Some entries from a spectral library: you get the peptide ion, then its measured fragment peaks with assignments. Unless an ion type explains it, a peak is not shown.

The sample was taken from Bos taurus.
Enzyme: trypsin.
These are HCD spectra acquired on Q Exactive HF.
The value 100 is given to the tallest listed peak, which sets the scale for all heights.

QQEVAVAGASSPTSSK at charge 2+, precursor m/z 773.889
#1 240.0983 / 37 <b2-NH3>
#2 257.1254 / 19 <b2>
#3 368.1566 / 14 <b3-H2O>
#4 369.1416 / 40 <b3-NH3>
#5 386.1669 / 16 <b3>
#6 467.2277 / 15 <b4-H2O>
#7 468.2106 / 46 <b4-NH3>
#8 519.2767 / 30 <y5>
#9 538.2620 / 18 <b5-H2O>
#10 539.2443 / 52 <b5-NH3>
#11 638.3097 / 16 <b6-NH3>
#12 693.3364 / 22 <y7>
#13 764.8824 / 100 <precursor-H2O 2+>
#14 821.3996 / 77 <y9>
#15 892.4354 / 92 <y10>
#16 991.5013 / 43 <y11>
#17 1062.5433 / 75 <y12>
#18 1161.6128 / 22 <y13>
#19 1290.6550 / 30 <y14>
Match confidence: near certain

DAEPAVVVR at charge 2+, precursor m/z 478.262
#1 159.0762 / 42 <a2>
#2 175.1185 / 23 <y1>
#3 187.0711 / 37 <b2>
#4 320.7101 / 36 <y6 2+>
#5 373.2570 / 18 <y3>
#6 472.3216 / 12 <y4>
#7 543.3593 / 15 <y5>
#8 640.4133 / 100 <y6>
Match confidence: near certain

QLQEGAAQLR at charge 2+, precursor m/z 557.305
#1 175.1193 / 63 <y1>
#2 214.1551 / 45 <a2>
#3 224.1398 / 28 <b2-H2O>
#4 225.1225 / 27 <b2-NH3>
#5 242.1497 / 18 <b2>
#6 353.1822 / 39 <b3-NH3>
#7 427.7283 / 28 <y8-H2O 2+>
#8 487.3017 / 28 <y4>
#9 548.3018 / 100 <precursor-H2O 2+>
#10 548.7968 / 52 <precursor-NH3 2+>
#11 615.3582 / 75 <y6>
#12 744.3963 / 58 <y7>
#13 872.4628 / 87 <y8>
Match confidence: near certain

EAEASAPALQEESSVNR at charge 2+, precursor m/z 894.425
#1 183.0751 / 5 <b2-H2O>
#2 201.0867 / 18 <b2>
#3 272.1239 / 7 <int(AEA)>
#4 312.1191 / 10 <b3-H2O>
#5 330.1293 / 10 <b3>
#6 359.1583 / 6 <int(AEAS)>
#7 383.1578 / 9 <b4-H2O>
#8 470.1872 / 20 <b5-H2O>
#9 488.2019 / 7 <b5>
#10 541.2250 / 10 <b6-H2O>
#11 559.2374 / 8 <b6>
#12 562.2908 / 7 <y5>
#13 615.3077 / 16 <y11 2+>
#14 691.3377 / 7 <y6>
#15 820.3809 / 10 <y7>
#16 948.4322 / 14 <y8>
#17 1061.5203 / 8 <y9>
#18 1212.5883 / 8 <y11-NH3>
#19 1229.6110 / 100 <y11>
#20 1300.6504 / 14 <y12>
#21 1387.6667 / 12 <y13>
Match confidence: near certain

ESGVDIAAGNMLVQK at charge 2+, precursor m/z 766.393
#1 147.1131 / 20 <y1>
#2 256.0934 / 13 <b3-H2O>
#3 258.1459 / 14 <y2-NH3>
#4 272.1219 / 18 <int(GVD)>
#5 274.1041 / 27 <b3>
#6 275.1714 / 15 <y2>
#7 355.1598 / 19 <b4-H2O>
#8 359.1580 / 11 <int(SGVD)>
#9 374.2389 / 22 <y3>
#10 470.1875 / 34 <b5-H2O>
#11 488.2032 / 10 <b5>
#12 583.2714 / 14 <b6-H2O>
#13 654.3002 / 24 <b7-H2O>
#14 672.3100 / 13 <b7>
#15 757.3763 / 16 <precursor-H2O 2+>
#16 789.4324 / 48 <y7>
#17 860.4670 / 52 <y8>
#18 931.5038 / 100 <y9>
#19 1044.5835 / 32 <y10>
#20 1159.6110 / 60 <y11>
Match confidence: near certain